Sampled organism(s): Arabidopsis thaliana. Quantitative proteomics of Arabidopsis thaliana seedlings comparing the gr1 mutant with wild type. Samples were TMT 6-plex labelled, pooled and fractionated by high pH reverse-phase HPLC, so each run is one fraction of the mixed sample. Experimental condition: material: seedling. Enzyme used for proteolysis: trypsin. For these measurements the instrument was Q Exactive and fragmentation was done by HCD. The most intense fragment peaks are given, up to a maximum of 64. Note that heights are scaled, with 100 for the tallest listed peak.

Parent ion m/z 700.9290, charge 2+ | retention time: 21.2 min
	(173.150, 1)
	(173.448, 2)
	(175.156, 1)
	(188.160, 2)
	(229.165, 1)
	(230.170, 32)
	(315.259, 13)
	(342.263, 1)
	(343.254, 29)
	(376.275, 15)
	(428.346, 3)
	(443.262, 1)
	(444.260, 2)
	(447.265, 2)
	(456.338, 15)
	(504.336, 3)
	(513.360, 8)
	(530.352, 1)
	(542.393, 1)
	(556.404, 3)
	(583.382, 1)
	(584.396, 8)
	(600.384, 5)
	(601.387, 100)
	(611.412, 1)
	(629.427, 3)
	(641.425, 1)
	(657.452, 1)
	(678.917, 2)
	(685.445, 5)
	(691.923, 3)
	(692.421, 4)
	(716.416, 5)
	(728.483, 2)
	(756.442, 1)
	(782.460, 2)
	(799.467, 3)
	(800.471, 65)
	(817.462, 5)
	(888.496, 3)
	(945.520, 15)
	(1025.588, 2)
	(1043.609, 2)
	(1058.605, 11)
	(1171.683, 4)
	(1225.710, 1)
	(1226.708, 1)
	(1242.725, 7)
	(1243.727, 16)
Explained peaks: 376.275 (y1), 504.336 (y2), 601.387 (y3), 716.416 (y4), 817.462 (y5), 888.496 (y6), 945.520 (y7), 1058.605 (y8), 343.254 (b1), 456.338 (b2), 513.360 (b3), 584.396 (b4), 685.445 (b5), 800.471 (b6), 1025.588 (b8), 782.460 (b6-H2O), 315.259 (a1), 428.346 (a2), 556.404 (a4), 657.452 (a5), 691.923 (p-H2O^2+), 692.421 (p-NH3^2+), 230.170 (whole tag)
Top hit: [TMT6plex]-LIGATDPQK[TMT6plex]
Posterior probability: 0.99
Close rivals: -
Mass error: -0.4 ppm; Cleavages seen: 8 of 8; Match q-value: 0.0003; Order not shown by the fragments: none